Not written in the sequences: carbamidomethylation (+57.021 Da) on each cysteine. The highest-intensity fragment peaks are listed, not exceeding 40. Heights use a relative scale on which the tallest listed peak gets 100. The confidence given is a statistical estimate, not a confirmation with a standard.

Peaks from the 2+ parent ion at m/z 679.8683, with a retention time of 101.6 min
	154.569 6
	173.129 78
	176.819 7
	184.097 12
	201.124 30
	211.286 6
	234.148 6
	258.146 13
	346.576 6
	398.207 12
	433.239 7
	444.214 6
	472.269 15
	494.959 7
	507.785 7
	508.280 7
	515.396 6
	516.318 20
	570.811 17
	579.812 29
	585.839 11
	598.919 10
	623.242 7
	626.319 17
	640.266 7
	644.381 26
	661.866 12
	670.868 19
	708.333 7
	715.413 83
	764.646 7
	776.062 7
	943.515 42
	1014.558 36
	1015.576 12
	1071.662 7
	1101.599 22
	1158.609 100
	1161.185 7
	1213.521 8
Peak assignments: 516.318 = y4; 644.381 = y5 +Q; 715.413 = y6 +A; 943.515 = y7 +K[+100.0160]; 472.269 = y7++; 1014.558 = y8 +A; 507.785 = y8++; 1101.599 = y9 +S; 1158.609 = y10 +G; 579.812 = y10++; 201.124 = b2 +SI; 258.146 = b3 +G; 570.811 = y10-H2O++; 398.207 = b5-H2O; 626.319 = b6-H2O; 173.129 = a2; 670.868 = prec-H2O++; 444.214 = internal GSAK[+100.0160]
Sequence: SIGSAK[+100.0160]AQDILR
How sure: probable
Alternative assignments: none found
Modified residues: succinylation on K6
Chemical formula: C57H99N17O21
Precursor mass error: +1.4 ppm
Matched intensity: 77%
Backbone bonds with an ion: 7 of 11
From protein: Probable electron transfer flavoprotein subunit beta (CIR1, P42940)
Residues: 70-81
Neutral mass: 1357.722 Da
Termini: one end was not made by the enzyme

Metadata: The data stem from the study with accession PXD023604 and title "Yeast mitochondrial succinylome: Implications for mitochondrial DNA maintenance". Origin (species): Saccharomyces cerevisiae. Sample details: material: mitochondria (mitoplasts); genotype: wild type; extract: anti-succinyllysine enrichment. For digestion, trypsin was used. The measurements used LTQ Orbitrap Elite as the mass spectrometer and HCD for fragmentation.